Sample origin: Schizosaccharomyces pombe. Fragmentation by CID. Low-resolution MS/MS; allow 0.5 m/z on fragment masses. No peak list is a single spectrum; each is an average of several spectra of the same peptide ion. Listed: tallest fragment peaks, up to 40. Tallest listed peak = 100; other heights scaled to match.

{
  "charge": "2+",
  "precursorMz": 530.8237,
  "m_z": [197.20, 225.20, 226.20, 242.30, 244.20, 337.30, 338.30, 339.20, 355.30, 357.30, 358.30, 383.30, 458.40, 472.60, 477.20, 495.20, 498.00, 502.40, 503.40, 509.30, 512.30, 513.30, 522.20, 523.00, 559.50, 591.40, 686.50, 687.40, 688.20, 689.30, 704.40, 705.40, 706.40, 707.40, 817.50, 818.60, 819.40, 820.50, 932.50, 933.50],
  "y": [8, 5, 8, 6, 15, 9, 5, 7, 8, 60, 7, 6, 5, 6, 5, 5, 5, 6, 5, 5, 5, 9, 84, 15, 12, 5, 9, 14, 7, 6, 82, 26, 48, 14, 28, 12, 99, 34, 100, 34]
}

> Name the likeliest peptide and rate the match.
KLIFSDLPK [0.99]

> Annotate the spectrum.
244.20 (y2); 357.30 (y3); 559.50 (y5); 706.40 (y6); 819.40 (y7); 932.50 (y8); 242.30 (b2); 355.30 (b3); 502.40 (b4); 704.40 (b6); 817.50 (b7); 226.20 (y2-H2O); 339.20 (y3-H2O); 225.20 (b2-NH3); 337.30 (b3-H2O); 686.50 (b6-H2O); 687.40 (b6-NH3); 522.20 (precursor-H2O 2+); 358.30 (y3 iso1); 705.40 (b6 iso1); 707.40 (y6 iso1); 818.60 (b7 iso1); 820.50 (y7 iso1); 933.50 (y8 iso1)

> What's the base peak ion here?
What appears at m/z 932.50 is y8, namely the last 8 residues (LIFSDLPK), charge 1+.

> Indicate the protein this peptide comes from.
Probable acetyl-coenzyme A synthetase (SPCC191.02c, P78773), residues 605 to 613.

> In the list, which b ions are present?
b2, b3, b4, b6 and b7.

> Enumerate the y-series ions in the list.
y2, y3, y5, y6, y7 and y8.